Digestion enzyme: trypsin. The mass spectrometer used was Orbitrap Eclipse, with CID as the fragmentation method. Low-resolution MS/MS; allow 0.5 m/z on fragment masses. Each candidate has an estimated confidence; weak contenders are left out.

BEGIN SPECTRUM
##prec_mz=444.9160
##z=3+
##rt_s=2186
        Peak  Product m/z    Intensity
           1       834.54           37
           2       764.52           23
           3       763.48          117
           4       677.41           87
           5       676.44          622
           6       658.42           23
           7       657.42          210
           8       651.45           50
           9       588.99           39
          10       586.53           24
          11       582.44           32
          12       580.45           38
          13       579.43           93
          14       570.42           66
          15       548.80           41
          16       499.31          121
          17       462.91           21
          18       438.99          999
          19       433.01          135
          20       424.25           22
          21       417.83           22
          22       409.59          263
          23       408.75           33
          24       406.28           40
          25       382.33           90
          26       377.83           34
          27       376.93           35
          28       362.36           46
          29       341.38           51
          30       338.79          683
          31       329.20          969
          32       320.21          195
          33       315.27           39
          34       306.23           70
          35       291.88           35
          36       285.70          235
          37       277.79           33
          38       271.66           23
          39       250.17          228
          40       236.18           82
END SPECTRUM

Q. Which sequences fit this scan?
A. (+304.21)-GHASPGIYAR, probability 99%

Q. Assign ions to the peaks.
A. 579.43 (y5); 676.44 (y6); 338.79 (y6(2+)); 763.48 (y7); 382.33 (y7(2+)); 834.54 (y8); 417.83 (y8(2+)); 362.36 (b1); 499.31 (b2); 250.17 (b2(2+)); 570.42 (b3); 285.70 (b3(2+)); 657.42 (b4); 329.20 (b4(2+)); 406.28 (b6(2+)); 462.91 (b7(2+)); 438.99 (prec-18(3+)); 580.45 (y5 iso1); 658.42 (b4 iso1); 677.41 (y6 iso1); 764.52 (y7 iso1)

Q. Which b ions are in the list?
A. b1, b2, b3, b4, b6 and b7.

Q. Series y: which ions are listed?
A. y5, y6, y7 and y8.